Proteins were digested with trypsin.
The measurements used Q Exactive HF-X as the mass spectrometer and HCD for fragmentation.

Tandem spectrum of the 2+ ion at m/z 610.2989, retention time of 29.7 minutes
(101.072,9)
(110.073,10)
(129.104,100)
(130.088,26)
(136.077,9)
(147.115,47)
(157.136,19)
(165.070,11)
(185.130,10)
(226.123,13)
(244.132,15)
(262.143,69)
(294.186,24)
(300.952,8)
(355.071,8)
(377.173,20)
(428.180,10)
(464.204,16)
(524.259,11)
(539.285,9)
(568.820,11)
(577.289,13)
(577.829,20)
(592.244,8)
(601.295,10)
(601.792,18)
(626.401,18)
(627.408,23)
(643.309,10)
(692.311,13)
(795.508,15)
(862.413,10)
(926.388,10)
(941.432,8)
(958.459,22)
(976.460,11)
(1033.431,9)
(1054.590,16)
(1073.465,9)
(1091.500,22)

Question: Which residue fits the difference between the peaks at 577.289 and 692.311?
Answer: The gap is 115.022, which matches aspartate (D), residue mass 115.027.

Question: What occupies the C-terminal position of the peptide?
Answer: K = lysine.

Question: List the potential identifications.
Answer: KDNGIDLSN(deam)DK - high

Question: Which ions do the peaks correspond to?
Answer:
y1-H2O+ 129.104
y1-NH3+ 130.088
y1+ 147.115
b2-H2O+ 226.123
b2+ 244.132
y2+ 262.143
y3+ 377.173
y4+ 464.204
y5+ 577.289
p-H2O++ 601.295
p-NH3++ 601.792
b6+ 643.309
y6+ 692.311
y8+ 862.413
b9-NH3+ 941.432
b9+ 958.459
y9+ 976.460
b10+ 1073.465
y10+ 1091.500

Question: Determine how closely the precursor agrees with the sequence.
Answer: Theory gives m/z 610.2937; the error is then +8.6 ppm.

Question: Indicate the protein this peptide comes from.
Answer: Chaperone protein DnaK (dnaK, A0A7Z8G4H6, Carnobacterium divergens), residues 217 to 227.

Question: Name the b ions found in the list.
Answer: b2, b6, b9 and b10.